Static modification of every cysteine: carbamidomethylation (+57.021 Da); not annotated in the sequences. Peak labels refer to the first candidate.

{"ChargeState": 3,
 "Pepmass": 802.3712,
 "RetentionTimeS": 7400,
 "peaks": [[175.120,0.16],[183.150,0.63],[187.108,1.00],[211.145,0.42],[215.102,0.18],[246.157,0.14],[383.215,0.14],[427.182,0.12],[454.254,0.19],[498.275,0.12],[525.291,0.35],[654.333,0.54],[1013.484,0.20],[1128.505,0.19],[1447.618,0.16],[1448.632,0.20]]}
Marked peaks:
175.120	y1
246.157	y2
383.215	y3
454.254	y4
525.291	y5
654.333	y6
1013.484	y9
1128.505	y10
1447.618	y13
215.102	b2
427.182	b4
187.108	a2
183.150	int PL-28
211.145	int PL
1448.632	y13 13C
First choice: DVDPLFGTLGDFDDMLEAAHAR
How sure: confident, 99%
Modifications: none
Calculated monoisotopic mass: 2404.1005 Da
Precursor mass error: -3.6 ppm
Intensity explained: 97%
Measured neutral mass: 2404.092 Da
Stretches of unproven order: D1-V2, D3-P4, L5-L9, G10-F12, D14-L16

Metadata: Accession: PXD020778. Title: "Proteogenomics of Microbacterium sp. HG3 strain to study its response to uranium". Organism(s): Microbacterium sp. Recorded for this sample: strain: HG3. Protease: trypsin. The peptides were measured on Q Exactive HF.